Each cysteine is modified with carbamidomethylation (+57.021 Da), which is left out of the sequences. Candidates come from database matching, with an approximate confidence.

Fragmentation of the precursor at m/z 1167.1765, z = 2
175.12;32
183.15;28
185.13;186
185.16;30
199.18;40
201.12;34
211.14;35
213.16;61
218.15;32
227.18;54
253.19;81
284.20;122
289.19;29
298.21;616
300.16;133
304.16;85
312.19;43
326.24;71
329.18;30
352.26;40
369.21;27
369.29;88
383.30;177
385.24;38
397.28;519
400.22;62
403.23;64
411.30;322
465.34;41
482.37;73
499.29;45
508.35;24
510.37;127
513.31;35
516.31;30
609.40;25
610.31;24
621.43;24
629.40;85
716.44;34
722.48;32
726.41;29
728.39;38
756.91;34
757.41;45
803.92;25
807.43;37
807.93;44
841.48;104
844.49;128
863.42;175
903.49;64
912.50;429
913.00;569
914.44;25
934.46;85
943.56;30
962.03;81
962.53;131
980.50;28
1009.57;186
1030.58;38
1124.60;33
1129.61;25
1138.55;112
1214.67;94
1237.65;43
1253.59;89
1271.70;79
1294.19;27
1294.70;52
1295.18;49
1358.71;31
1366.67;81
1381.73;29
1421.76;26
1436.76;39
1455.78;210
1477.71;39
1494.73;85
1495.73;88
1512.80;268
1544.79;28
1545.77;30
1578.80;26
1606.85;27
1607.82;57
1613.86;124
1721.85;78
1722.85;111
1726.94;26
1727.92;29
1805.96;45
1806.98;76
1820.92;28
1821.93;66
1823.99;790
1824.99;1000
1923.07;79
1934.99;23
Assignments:
218.15  y2
289.19  y3
403.23  y4
516.31  y5
629.40  y6
716.44  y7
844.49  y9
943.56  y10
1030.58  y11
1214.67  y13
1271.70  y14
1455.78  y16
728.39  y16(2+)
1512.80  y17
756.91  y17(2+)
1613.86  y18
807.43  y18(2+)
1726.94  y19
1823.99  y20
912.50  y20(2+)
1923.07  y21
962.03  y21(2+)
185.13  b2
298.21  b3
411.30  b4
510.37  b5
201.12  y2-NH3
499.29  y5-NH3
1806.98  y20-NH3
903.49  y20-H2O(2+)
1009.57  y22-H2O(2+)
383.30  a4
482.37  a5
183.15  int. PL-CO
185.16  int. IV-CO
199.18  int. LI-CO
211.14  int. PL
213.16  int. IV
227.18  int. LI
312.19  int. PLT
326.24  int. LIV
329.18  int. GASL
369.21  int. PLTG
385.24  int. ASLL
397.28  int. ALIV
757.41  y17(2+)+i
807.93  y18(2+)+i
913.00  y20(2+)+i
962.53  y21(2+)+i
1824.99  y20+i
Shortlist: {"IALIVPLTGPSGPSSVGASLLNAAK": "confident, 99%"}
Backbone bonds with an ion: 19 of 24
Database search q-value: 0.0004
Source protein: Penicillin-binding protein activator (EHO51_04030, A0A3G8M4U5)
Residues whose order the peaks leave open: I1-A2, P10-S11, P13-S14, G17-A18, A24-K25

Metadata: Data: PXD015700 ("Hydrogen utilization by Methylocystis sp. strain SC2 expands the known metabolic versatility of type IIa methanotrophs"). Organism: Methylocystis hydrogenophila. The study tests whether the type IIa methanotroph Methylocystis sp. strain SC2 can use hydrogen together with methane to raise biomass and protein yield. Cultures were grown at different CH4/O2 ratios with or without added H2, and their proteomes were compared by label-free proteomics. Digested with trypsin. Measurements were performed with Q Exactive as the instrument.